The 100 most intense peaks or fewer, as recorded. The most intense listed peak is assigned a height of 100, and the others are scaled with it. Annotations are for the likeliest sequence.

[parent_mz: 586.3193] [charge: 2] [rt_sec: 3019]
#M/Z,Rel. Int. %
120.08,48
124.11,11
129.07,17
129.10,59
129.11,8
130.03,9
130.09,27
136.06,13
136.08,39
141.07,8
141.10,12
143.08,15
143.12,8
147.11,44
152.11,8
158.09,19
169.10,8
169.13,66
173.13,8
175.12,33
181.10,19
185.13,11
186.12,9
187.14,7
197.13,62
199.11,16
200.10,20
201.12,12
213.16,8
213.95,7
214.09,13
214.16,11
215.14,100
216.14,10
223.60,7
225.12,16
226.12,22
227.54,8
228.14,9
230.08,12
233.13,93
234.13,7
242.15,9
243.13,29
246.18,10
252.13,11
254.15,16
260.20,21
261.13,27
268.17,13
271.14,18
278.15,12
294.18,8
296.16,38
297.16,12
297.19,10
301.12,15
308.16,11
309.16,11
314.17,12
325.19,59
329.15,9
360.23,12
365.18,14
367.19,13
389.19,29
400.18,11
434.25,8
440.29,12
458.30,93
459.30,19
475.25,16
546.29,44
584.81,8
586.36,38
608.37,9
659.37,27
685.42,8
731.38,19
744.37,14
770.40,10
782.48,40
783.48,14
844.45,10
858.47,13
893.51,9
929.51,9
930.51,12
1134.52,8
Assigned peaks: 147.11 is y1, 246.18 is y2, 360.23 is y3, 475.25 is y4, 546.29 is y5, 659.37 is y6, 858.47 is y8, 929.51 is y9, 243.13 is b2, 314.17 is b3, 129.10 is y1-H2O, 130.09 is y1-NH3, 770.40 is y7-NH3, 225.12 is b2-H2O, 296.16 is b3-H2O, 367.19 is b4-H2O, 215.14 is a2, 271.14 is internal AAQ, 301.12 is internal ADN, 329.15 is internal DNV, 400.18 is internal ADNV
Assignment: ELAAQIADNVK
Certainty: secure
Modified residues: none | Chemical formula: C50H86N14O18 | Calculated mass: 1170.6245 Da | Share of listed intensity explained: 29% | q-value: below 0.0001 | From protein: ATP-dependent RNA helicase RhlE (rhlE, B4ESW0) | Protein positions: 87-97 | Organism: Proteus mirabilis | Order not fixed by the main ion series: E1-L2, A4-Q5

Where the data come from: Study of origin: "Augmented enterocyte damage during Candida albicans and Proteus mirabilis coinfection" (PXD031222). Organisms in this study: Candida albicans and Proteus mirabilis HI4320. Sample conditions: strain: HI4320; medium: KBM cell culture medium; treatment: none (unconditioned medium); time: 5 h. Peptides were produced with trypsin as the protease. Instrument | Q Exactive HF.